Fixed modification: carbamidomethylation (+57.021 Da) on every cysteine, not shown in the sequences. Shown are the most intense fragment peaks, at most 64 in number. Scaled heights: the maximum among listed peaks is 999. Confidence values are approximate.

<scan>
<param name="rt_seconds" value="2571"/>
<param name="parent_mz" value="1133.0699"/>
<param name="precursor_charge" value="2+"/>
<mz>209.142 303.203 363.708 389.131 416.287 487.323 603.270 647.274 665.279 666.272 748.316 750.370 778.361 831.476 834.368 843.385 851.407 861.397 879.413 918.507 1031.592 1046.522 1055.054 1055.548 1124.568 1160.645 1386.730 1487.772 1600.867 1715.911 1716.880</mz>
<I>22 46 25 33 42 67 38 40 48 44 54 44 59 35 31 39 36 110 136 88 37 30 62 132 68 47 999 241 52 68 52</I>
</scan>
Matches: {"YLSGEDLTPEELSCALALGVK": "99%"}
Mods: only the fixed ones; Formula: C99H161N23O35S; Calculated mass: 2264.1246 Da; Protein's organism: Ferrimicrobium acidiphilum; Neutral mass: 2264.125 Da; Stretches of unproven order: Y1-D6, P9-E10, C14-L16, G19-K21
Peak labels:
- y3+, 303.203
- y4+, 416.287
- y5+, 487.323
- y8+, 831.476
- y9+, 918.507
- y10+, 1031.592
- y11+, 1160.645
- y13+, 1386.730
- y14+, 1487.772
- y15+, 1600.867
- b6+, 665.279
- b7+, 778.361
- b8+, 879.413
- b6-H2O+, 647.274
- b8-H2O+, 861.397
- a7+, 750.370
- prec-NH3++, 1124.568
- internal SGED, 389.131

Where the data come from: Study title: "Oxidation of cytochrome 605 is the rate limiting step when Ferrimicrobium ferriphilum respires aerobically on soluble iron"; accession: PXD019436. Derived from Ferrimicrobium acidiphilum DSM 19497. Sample conditions: strain: DSM 19497; material: cells. The proteins had been digested by trypsin. For these measurements the instrument was Orbitrap Fusion and fragmentation was done by HCD.